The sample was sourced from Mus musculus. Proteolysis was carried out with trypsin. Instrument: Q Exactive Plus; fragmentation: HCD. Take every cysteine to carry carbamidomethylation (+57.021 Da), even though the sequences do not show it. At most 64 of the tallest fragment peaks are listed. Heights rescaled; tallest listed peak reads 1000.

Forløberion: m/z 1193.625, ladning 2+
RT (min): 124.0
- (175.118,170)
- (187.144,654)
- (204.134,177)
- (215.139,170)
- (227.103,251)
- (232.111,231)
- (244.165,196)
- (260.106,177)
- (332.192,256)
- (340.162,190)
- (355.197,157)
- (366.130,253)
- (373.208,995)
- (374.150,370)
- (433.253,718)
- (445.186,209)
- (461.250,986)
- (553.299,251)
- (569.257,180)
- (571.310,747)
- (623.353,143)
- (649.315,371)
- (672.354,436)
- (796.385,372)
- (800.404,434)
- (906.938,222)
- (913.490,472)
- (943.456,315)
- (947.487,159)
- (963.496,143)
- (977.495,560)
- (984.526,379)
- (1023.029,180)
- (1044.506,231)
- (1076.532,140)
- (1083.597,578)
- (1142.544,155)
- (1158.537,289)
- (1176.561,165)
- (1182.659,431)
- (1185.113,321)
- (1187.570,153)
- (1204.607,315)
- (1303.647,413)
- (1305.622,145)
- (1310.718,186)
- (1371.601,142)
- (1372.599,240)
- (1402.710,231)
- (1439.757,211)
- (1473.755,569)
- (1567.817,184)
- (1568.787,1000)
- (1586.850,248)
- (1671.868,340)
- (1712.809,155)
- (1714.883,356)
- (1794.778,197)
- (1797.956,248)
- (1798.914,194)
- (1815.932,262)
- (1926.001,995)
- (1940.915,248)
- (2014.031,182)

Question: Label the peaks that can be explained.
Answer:
373.208,y3 +PEK
571.310,y5 +PT
947.487,y8 +QFT
1076.532,y9 +E
1204.607,y10 +Q
1303.647,y11 +V
1402.710,y12 +V
1473.755,y13 +A
1586.850,y14 +I
1926.001,y17 +PNQ
963.496,y17++
461.250,b4
672.354,b6 +PN
800.404,b7 +Q
913.490,b8 +I
984.526,b9 +A
1083.597,b10 +V
1182.659,b11 +V
1310.718,b12 +Q
1439.757,b13 +E
1567.817,b14 +Q
1714.883,b15 +F
1815.932,b16 +T
2014.031,b18 +PT
355.197,y3-H2O
553.299,y5-H2O
1187.570,y10-NH3
1023.029,y18-H2O++
1797.956,b16-H2O
1798.914,b16-NH3
433.253,a4
1185.113,parent-NH3++
227.103,PE internal
340.162,PNQ internal
623.353,PNQIAV internal

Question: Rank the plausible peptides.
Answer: (-17.03)-QVIHPNQIAVVQEQFTPTPEK (confidence 0.99)

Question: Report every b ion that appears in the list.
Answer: b4, b6, b7, b8, b9, b10, b11, b12, b13, b14, b15, b16 and b18.